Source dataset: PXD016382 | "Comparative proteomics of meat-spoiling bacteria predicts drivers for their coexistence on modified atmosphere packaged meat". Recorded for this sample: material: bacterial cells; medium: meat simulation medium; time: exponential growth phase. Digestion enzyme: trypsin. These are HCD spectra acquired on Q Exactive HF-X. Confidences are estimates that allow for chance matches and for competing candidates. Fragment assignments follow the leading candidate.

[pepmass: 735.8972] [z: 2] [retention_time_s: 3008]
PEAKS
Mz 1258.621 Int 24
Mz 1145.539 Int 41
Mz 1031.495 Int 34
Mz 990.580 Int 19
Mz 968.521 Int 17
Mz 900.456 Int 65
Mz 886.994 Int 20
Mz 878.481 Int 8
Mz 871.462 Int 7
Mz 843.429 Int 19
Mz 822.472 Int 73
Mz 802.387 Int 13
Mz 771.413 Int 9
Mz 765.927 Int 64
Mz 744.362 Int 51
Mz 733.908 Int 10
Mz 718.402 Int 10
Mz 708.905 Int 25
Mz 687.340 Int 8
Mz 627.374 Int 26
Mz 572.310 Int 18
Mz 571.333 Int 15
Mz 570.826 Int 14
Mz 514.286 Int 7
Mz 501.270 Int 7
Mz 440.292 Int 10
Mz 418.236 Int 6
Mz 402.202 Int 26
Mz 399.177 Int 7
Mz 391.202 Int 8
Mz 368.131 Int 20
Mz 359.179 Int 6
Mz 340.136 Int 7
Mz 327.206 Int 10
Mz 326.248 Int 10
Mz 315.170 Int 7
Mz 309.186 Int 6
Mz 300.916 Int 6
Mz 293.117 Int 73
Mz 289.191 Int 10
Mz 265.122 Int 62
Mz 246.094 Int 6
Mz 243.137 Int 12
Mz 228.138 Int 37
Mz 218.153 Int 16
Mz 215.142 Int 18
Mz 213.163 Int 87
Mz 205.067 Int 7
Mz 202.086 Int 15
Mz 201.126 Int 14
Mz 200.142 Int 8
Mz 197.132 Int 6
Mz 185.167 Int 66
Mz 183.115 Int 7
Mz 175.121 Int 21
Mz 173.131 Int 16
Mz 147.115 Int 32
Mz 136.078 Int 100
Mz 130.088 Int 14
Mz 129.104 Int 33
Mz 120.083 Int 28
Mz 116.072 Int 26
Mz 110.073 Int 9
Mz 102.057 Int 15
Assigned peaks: 147.115 = y1+, 218.153 = y2+, 315.170 = y3+, 402.202 = y4+, 501.270 = y5+, 572.310 = y6+, 687.340 = y7+, 744.362 = y8+, 843.429 = y9+, 900.456 = y10+, 1031.495 = y11+, 1145.539 = y12+, 1258.621 = y13+, 213.163 = b2+, 326.248 = b3+, 440.292 = b4+, 571.333 = b5+, 129.104 = y1-H2O+, 130.088 = y1-NH3+, 200.142 = y2-H2O+, 201.126 = y2-NH3+, 185.167 = a2+, 327.206 = internal-VIN, 359.179 = internal-INM
Top hit: IVINMGVGDAVSN(-nh3)AK (prob. 75%)
Measured neutral mass: 1469.780 Da